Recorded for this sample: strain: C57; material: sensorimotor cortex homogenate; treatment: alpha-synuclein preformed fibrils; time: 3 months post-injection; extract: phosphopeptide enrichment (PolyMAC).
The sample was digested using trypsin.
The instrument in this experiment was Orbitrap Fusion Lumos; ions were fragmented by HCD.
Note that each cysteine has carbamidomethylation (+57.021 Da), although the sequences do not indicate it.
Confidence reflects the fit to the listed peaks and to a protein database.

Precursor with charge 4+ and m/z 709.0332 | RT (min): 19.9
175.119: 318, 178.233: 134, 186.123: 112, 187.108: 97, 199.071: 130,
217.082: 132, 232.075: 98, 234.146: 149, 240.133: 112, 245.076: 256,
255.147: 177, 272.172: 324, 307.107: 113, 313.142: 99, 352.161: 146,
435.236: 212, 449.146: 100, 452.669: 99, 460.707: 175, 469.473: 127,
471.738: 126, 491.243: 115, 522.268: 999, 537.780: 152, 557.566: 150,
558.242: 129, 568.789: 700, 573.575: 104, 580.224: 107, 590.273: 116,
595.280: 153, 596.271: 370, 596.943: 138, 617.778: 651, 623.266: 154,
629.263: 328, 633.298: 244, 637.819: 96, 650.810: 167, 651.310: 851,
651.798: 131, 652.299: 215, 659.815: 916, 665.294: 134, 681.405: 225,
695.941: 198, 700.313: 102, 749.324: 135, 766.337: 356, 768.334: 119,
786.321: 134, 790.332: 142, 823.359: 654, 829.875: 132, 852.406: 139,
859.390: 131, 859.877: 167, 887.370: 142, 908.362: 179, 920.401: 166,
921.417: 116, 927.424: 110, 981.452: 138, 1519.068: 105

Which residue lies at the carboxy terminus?
Arginine, symbol R.

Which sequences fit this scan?
#1 VDHKDVGTEPRS[Phospho]DDDS[Phospho]PGDESYPR: high, 85%
#2 VDHKDVGT[Phospho]EPRSDDDS[Phospho]PGDESYPR: very low, 10%
#3 VDHKDVGT[Phospho]EPRS[Phospho]DDDSPGDESYPR: very low, 5%

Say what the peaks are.
175.119: y1 | 272.172: y2 | 435.236: y3 | 522.268: y4 | 651.310: y5 | 766.337: y6 | 823.359: y7 | 920.401: y8 | 460.707: y8²⁺ | 352.161: b3 | 595.280: b5 | 981.452: b9 | 255.147: y2-NH3 | 633.298: y5-H2O | 908.362: b16-H3PO4²⁺ | 187.108: a2

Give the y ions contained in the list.
y1, y2, y3, y4, y5, y6, y7 and y8.

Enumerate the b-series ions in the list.
b3, b5 and b9.